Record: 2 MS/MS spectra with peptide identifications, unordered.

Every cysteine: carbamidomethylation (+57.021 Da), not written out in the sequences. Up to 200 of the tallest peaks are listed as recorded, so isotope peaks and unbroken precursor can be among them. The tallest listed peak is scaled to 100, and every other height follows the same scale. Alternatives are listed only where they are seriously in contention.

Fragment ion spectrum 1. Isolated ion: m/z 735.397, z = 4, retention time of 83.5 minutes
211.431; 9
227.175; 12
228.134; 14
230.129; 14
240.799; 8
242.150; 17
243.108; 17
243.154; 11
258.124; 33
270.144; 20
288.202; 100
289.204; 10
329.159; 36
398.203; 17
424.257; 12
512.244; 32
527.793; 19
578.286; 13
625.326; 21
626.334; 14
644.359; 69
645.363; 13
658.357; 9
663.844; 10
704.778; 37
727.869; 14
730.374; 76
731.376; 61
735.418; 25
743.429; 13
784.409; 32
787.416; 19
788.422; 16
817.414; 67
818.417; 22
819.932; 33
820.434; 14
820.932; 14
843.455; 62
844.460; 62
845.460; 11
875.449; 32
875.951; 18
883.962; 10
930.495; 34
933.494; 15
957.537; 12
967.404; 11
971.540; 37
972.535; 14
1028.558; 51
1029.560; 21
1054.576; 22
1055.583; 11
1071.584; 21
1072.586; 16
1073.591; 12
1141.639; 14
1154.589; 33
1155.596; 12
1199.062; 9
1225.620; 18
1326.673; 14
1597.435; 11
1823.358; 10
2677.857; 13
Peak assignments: 288.202: y2 +LR | 730.374: y6 | 817.414: y7 +S | 930.495: y8 +L | 1154.589: y10 +SH | 1225.620: y11 +A | 1326.673: y12 +T | 663.844: y12²⁺ | 727.869: y13²⁺ +Q | 784.409: y14²⁺ +L | 819.932: y15²⁺ +A | 883.962: y16²⁺ +Q | 933.494: y17²⁺ +V | 787.416: b7 | 971.540: b9 +LA | 875.449: y16-NH3²⁺ | 1054.576: b10-H2O | 527.793: b10-H2O²⁺ | 228.134: internal VQ | 242.150: internal LQ | 289.204: y2 iso1 | 731.376: y6 iso1 | 788.422: b7 iso1 | 818.417: y7 iso1 | 820.434: y15²⁺ iso1 | 820.932: y15²⁺ iso2 | 875.951: y16-NH3²⁺ iso1 | 972.535: b9 iso1 | 1055.583: b10-H2O iso1 | 1155.596: y10 iso1
Proposed peptide: LSKEETVLATVQALQTASHLSQQADLR isolated at M+1 (confidence 0.90)
PTMs: none
Neutral mass: 2937.559 Da (M+1 peak)

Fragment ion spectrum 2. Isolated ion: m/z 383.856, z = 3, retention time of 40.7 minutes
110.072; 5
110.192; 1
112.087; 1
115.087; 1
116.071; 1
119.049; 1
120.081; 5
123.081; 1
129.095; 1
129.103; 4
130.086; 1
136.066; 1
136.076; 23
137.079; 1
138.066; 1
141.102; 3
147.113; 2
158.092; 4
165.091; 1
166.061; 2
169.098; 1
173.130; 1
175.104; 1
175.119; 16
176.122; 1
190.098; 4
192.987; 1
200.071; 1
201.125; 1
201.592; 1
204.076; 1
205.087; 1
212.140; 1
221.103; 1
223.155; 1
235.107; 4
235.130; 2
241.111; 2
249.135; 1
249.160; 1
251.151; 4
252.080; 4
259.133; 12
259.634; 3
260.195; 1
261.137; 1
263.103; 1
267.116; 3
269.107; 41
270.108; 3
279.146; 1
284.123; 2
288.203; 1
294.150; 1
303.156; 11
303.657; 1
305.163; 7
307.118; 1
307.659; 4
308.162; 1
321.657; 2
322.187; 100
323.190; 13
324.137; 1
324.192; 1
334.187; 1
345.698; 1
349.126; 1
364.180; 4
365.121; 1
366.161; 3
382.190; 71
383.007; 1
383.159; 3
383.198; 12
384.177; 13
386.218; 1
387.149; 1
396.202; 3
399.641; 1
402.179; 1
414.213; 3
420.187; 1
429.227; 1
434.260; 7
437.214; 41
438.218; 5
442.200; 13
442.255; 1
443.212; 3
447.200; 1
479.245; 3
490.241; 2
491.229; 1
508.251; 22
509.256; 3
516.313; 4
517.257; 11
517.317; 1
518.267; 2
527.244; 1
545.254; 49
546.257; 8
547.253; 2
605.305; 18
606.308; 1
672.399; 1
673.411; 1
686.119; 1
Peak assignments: 175.119: y1 +R | 322.187: y2 +F | 437.214: y3 +D | 508.251: y4 +A | 605.305: y5 +P | 303.156: y5²⁺ | 269.107: b2 +MH | 382.190: b3 +L | 545.254: b4 +Y | 321.657: b5²⁺ +P | 158.092: y1-NH3 | 305.163: y2-NH3 | 420.187: y3-NH3 | 490.241: y4-H2O | 491.229: y4-NH3 | 294.150: y5-H2O²⁺ | 364.180: b3-H2O | 527.244: b4-H2O | 241.111: a2 | 517.257: a4 | 141.102: internal PA-CO | 169.098: internal PA | 223.155: internal HL-CO | 235.107: internal DF-CO | 251.151: internal HL | 263.103: internal DF | 284.123: internal PAD | 414.213: internal HLY | 110.072: Imm-H | 112.087: Imm-R-NH3 | 120.081: Imm-F | 136.076: Imm-Y | 137.079: Imm-Y iso1 | 176.122: y1 iso1 | 270.108: b2 iso1 | 303.657: y5²⁺ iso1 | 323.190: y2 iso1 | 324.192: y2 iso2 | 383.198: b3 iso1 | 438.218: y3 iso1 | 509.256: y4 iso1 | 546.257: b4 iso1 | 606.308: y5 iso1
Proposed peptide: MHLYPADFR (confidence 0.99)
PTMs: none
Neutral mass: 1148.546 Da

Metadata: Material from Homo sapiens was analysed. The digest was prepared with trypsin. Fragmentation used: HCD.